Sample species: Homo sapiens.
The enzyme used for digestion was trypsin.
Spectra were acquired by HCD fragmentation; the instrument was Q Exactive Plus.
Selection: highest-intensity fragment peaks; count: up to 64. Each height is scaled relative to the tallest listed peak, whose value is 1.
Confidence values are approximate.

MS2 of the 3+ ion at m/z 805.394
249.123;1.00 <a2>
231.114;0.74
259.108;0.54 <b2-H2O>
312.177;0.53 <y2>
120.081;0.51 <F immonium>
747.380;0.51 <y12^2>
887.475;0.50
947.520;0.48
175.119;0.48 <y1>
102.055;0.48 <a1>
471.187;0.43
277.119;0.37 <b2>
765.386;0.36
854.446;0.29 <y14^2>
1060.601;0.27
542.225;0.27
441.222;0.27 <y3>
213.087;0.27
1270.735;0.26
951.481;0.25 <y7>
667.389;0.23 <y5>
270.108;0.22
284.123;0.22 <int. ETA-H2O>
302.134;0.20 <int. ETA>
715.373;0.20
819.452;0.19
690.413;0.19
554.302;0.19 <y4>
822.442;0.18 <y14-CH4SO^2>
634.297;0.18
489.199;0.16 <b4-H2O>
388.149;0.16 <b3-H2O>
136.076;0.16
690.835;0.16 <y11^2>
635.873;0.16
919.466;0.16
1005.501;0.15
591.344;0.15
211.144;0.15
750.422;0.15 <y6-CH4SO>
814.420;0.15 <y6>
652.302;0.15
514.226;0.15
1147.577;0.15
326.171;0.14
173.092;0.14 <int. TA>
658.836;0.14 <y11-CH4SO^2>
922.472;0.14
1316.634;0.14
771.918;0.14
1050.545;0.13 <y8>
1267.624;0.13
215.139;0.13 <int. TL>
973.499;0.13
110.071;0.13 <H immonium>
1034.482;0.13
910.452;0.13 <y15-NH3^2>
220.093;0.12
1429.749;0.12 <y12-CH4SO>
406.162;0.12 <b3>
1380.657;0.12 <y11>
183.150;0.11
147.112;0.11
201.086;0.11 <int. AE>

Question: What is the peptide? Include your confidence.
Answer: {"EFETAETLLNSEVHM(ox)LLEHR": "99%"}

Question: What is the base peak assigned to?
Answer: m/z 249.123 is labelled a2, which refers to the first 2 residues (EF), charge 1+, minus CO.

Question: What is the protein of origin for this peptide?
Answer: DNA-directed RNA polymerase II subunit RPB4 (POLR2D, O15514), residues 25 to 44.

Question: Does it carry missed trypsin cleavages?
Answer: No site was missed.